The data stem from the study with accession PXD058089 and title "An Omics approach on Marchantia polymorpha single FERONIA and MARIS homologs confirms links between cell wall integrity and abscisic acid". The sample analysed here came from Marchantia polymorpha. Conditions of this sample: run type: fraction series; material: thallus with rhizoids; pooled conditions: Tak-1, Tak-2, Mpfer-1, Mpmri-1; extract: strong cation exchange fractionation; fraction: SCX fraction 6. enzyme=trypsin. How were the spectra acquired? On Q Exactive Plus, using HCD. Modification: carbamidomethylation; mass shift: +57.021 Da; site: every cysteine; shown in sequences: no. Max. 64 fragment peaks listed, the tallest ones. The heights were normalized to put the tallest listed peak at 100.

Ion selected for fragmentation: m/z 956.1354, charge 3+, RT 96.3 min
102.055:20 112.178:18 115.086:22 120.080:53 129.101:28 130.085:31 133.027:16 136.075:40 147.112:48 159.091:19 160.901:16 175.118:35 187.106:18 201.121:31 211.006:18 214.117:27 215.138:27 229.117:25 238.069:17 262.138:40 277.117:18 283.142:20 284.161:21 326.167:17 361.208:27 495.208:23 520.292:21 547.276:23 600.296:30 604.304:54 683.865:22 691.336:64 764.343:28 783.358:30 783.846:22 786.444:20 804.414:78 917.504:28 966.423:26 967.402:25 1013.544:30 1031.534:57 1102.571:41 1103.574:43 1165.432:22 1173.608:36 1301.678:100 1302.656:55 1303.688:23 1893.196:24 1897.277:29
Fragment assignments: 102.055 (imm. E); 129.101 (y1-H2O); 130.085 (y1-NH3); 136.075 (imm. Y); 147.112 (y1); 159.091 (imm. W); 201.121 (a2); 214.117 (internal NV); 229.117 (b2); 262.138 (y2); 361.208 (y3); 547.276 (y4); 600.296 (b6); 604.304 (y5); 691.336 (y6); 804.414 (y7); 917.504 (y8); 1013.544 (y9-H2O); 1031.534 (y9); 1102.571 (y10); 1103.574 (y10 isotope); 1173.608 (y11); 1301.678 (y13)
Match: LDTNGVYGSTQSENVGAAANILSGWVDK
Certainty: fairly confident
Molecular formula: C123H192N34O45
Calculated mass: 2865.3781 Da
Precursor error: +2.2 ppm
Intensity explained: 57%
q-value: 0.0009
Neutral mass: 2865.384 Da